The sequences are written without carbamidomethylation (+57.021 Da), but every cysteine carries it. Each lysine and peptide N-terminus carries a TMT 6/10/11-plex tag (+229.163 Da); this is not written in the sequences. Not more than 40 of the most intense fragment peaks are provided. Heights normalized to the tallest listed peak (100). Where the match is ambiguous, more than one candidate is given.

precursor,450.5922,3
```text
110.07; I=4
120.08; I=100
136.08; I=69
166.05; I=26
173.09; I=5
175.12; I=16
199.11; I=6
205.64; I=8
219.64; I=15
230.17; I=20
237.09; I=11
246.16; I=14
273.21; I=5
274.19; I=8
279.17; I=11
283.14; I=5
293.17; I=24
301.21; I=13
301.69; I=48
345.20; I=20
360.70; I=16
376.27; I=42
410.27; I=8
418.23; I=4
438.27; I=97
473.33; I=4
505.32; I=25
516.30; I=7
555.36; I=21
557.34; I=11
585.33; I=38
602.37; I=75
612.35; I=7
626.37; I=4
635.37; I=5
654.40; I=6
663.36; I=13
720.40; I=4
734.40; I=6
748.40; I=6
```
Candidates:
1. AHFYPEK	0.99
Modified residues: only the fixed ones | Calculated monoisotopic mass: 1348.7545 Da | Error: +0.2 ppm | Backbone bonds with an ion: 6 of 6 | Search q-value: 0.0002 | Precursor neutral mass: 1348.755 Da
Explained peaks:
110.07  Imm-H
120.08  Imm-F
136.08  Imm-Y
219.64  b_2++
230.17  intact tag
273.21  a_1+
293.17  b_3++
301.21  b_1+
301.69  y_3++
376.27  y_1+
410.27  a_2+
438.27  b_2+
505.32  y_2+
557.34  a_3+
585.33  b_3+
602.37  y_3+
720.40  a_4+
748.40  b_4+

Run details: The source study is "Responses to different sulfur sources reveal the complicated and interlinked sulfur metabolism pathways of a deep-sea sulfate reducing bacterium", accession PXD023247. Taxonomy: Oceanidesulfovibrio marinus. Conditions of this sample: run type: fraction series; strain: CS1; material: cells. Digested with trypsin. Tandem mass spectra were obtained on Q Exactive Plus by means of HCD fragmentation.